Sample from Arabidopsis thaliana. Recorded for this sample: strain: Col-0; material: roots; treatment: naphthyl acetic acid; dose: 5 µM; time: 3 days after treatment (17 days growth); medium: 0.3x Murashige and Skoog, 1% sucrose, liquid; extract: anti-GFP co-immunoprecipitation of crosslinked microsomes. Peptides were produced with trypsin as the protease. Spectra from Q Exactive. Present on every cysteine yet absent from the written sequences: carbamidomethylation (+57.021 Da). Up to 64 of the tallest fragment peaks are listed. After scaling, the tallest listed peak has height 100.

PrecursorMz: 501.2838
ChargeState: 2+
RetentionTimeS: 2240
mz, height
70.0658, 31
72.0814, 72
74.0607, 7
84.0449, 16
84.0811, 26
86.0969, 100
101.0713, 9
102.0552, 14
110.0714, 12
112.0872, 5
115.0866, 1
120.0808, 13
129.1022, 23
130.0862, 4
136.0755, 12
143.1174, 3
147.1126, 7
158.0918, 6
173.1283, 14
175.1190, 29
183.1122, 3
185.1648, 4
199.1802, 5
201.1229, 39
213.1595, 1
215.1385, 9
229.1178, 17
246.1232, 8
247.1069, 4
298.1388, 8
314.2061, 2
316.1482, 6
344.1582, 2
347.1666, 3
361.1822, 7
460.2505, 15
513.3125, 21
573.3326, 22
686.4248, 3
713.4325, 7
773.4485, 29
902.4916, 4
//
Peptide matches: {"VESIIVGER": "99%"}
Formula: C43H76N12O15; Calculated monoisotopic mass: 1000.5553 Da; Intensity explained: 64%; Bonds covered: 7 of 8; Precursor neutral mass: 1000.553 Da; Residues the ladder does not order: G7-E8
Peak identities: imm(V) = 72.0814 | imm(E-H2O) = 84.0449 | imm(L/I) = 86.0969 | imm(E) = 102.0552 | imm(R-NH3) = 112.0872 | y1-NH3 = 158.0918 | y1 = 175.1190 | internal-IV-CO = 185.1648 | a2 = 201.1229 | internal-IV = 213.1595 | b2 = 229.1178 | b3-H2O = 298.1388 | internal-SII = 314.2061 | b3 = 316.1482 | y3-NH3 = 344.1582 | y3 = 361.1822 | y4 = 460.2505 | y5 = 573.3326 | y6 = 686.4248 | y7 = 773.4485 | y8 = 902.4916